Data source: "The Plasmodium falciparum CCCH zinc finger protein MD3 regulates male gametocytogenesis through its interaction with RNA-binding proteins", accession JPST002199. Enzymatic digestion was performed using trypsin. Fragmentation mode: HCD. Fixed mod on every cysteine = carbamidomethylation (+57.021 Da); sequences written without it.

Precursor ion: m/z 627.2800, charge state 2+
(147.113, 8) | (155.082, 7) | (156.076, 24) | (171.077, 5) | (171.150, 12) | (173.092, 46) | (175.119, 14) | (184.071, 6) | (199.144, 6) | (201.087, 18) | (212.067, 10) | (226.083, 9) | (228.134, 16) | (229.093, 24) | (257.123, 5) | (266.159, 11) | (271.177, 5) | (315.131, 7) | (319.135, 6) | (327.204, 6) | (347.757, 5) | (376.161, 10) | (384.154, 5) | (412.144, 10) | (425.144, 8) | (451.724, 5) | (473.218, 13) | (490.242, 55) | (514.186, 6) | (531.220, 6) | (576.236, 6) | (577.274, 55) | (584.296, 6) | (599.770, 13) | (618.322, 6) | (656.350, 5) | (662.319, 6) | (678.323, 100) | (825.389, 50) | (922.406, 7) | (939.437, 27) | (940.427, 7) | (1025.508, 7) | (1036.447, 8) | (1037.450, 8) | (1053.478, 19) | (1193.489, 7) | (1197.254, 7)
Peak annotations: y1 175.119, y4 490.242, y5 577.274, y6 678.323, y7 825.389, y8 939.437, y9 1053.478, b2 201.087, b3 315.131, b5 576.236, y3-NH3 376.161, y4-NH3 473.218, y8-NH3 922.406, y9-NH3 1036.447, b4-NH3 412.144, a2 173.092, internal-NN 229.093, y9-NH3+i 1037.450
Interpretation: AENNFTSPMSR, very high, 99%
Elemental formula: C51H80N16O19S; Monoisotopic mass: 1252.5506 Da; Bonds covered: 7 of 10; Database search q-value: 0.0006; Neutral mass: 1252.545 Da; Stretches of unproven order: A1-E2, P8-S10